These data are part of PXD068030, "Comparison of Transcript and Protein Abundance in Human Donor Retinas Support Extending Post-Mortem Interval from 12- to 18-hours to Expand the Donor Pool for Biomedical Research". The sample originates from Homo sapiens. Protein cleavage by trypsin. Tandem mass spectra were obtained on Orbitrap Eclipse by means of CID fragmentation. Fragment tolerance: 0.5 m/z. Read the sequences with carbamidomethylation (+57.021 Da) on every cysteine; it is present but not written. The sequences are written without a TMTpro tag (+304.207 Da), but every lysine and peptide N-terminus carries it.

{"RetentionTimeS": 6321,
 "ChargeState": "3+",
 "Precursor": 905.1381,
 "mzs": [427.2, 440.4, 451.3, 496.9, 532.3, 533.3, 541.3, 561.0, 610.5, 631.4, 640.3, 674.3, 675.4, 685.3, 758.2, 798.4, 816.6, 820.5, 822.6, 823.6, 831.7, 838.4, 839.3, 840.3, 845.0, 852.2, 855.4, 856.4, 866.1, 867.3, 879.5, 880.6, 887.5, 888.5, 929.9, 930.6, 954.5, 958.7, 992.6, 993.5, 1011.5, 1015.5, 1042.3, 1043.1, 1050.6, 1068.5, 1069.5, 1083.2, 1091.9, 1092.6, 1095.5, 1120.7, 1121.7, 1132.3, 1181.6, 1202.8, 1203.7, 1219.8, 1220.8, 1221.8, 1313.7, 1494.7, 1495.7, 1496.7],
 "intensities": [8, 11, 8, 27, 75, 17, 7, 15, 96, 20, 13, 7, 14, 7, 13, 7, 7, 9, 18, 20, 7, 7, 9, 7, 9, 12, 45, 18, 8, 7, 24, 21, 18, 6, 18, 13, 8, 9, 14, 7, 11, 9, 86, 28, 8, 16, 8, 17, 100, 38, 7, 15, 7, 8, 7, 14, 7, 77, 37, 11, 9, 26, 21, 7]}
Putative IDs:
1. ELGAFGLQVPSELGGVGLCNTQY	0.90
Elemental formula: C114[13C]7H190N28[15N]2O38S
Calculated monoisotopic mass: 2712.3754 Da
Precursor error: +6.3 ppm
Backbone bonds with an ion: 14 of 22
Organism: Homo sapiens
Residues whose order the peaks leave open: E1-A4, P10-E12, C19-T21, Q22-Y23
Fragment assignments: 440.4: b6 2+, 496.9: b7 2+, 561.0: b8 2+, 610.5: b9 2+, 675.4: b4, 685.3: y5, 798.4: y6, 822.6: b5, 823.6: b13 2+, 838.4: y7-NH3, 852.2: b14 2+, 855.4: y7, 856.4: y7 13C, 879.5: b6, 929.9: b16 2+, 954.5: y8, 958.7: b17 2+, 992.6: b7, 1011.5: y9, 1015.5: b18 2+, 1050.6: y10-H2O, 1068.5: y10, 1069.5: y10 13C, 1120.7: b8, 1121.7: b8 13C, 1181.6: y11, 1202.8: b21 2+, 1219.8: b9, 1220.8: b9 13C, 1494.7: y14, 1495.7: y14 13C